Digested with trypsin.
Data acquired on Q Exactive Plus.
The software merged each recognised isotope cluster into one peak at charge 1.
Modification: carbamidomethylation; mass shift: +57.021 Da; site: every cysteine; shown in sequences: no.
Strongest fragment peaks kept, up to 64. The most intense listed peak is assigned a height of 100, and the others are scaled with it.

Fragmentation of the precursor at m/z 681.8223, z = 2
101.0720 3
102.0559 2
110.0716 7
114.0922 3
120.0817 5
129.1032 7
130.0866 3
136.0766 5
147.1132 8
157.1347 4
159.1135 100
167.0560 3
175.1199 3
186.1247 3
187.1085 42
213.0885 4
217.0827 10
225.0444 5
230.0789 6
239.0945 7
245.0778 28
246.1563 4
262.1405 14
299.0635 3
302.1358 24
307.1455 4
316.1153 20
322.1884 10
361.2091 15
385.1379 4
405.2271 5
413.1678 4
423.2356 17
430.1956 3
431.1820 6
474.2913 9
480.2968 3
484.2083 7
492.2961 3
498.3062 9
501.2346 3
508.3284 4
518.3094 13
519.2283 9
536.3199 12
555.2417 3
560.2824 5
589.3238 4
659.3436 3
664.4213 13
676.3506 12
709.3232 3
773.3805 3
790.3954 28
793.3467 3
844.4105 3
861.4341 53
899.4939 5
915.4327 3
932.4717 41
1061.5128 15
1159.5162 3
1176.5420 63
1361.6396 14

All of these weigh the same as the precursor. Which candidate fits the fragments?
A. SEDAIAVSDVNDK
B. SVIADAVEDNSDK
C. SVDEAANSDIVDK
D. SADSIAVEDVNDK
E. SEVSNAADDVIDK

Result: C, SVDEAANSDIVDK. b and y ions that find a matching peak: 4 for A, 4 for B, 14 for C, 3 for D and 5 for E.

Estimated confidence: near certain
Peak annotations:
- 102.0559: Imm-E
- 129.1032: y(1)-H2O
- 130.0866: y(1)-NH3
- 147.1132: y(1)
- 159.1135: a(2)
- 187.1085: b(2)
- 217.0827: internal DE-CO
- 245.0778: internal DE
- 262.1405: y(2)
- 302.1358: b(3)
- 316.1153: internal DEA
- 361.2091: y(3)
- 413.1678: b(4)-H2O
- 430.1956: internal NSDI
- 431.1820: b(4)
- 474.2913: y(4)
- 484.2083: b(5)-H2O
- 555.2417: b(6)-H2O
- 589.3238: y(5)
- 676.3506: y(6)
- 790.3954: y(7)
- 844.4105: y(8)-NH3
- 861.4341: y(8)
- 932.4717: y(9)
- 1061.5128: y(10)
- 1159.5162: y(11)-NH3
- 1176.5420: y(11)